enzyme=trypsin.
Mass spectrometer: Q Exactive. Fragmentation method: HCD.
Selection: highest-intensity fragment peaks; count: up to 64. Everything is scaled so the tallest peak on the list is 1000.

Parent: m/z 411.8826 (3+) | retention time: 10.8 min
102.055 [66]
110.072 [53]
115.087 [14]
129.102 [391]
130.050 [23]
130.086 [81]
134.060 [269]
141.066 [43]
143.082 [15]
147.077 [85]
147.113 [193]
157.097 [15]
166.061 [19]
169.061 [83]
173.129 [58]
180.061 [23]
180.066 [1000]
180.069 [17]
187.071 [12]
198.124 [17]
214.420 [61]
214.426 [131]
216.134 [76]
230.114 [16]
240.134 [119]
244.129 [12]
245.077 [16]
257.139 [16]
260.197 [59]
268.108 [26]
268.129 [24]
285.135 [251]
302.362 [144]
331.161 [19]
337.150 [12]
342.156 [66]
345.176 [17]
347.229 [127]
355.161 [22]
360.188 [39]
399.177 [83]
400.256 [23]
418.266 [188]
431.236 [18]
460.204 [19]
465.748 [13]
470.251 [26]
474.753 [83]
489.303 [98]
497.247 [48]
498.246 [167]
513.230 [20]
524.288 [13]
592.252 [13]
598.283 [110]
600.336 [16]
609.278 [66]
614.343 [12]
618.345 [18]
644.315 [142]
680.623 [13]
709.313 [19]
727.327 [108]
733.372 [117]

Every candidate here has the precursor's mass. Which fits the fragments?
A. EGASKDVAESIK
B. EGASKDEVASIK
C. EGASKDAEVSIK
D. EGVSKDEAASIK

EGVSKDEAASIK, option D. b and y ions matched to peaks: 5 for A, 6 for B, 5 for C and 11 for D.

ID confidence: 99%
Fragment matches: y1-H2O 129.102; y1 147.113; y4 418.266; y3 347.229; y7 733.372; b6-H2O 598.283; b7-H2O 727.327; y5 489.303; y9^2+ 474.753; b2-H2O 169.061; y1-NH3 130.086; a1 102.055; y2 260.197; b3-H2O 268.129; y4-H2O 400.256; b4-H2O 355.161; SKDE internal 460.204; SKD internal 331.161; y6 618.345; y8^2+ 431.236; y6-H2O 600.336; AAS internal 230.114; y9-H2O^2+ 465.748; y10^2+ 524.288; GVS internal 244.129; b2 187.071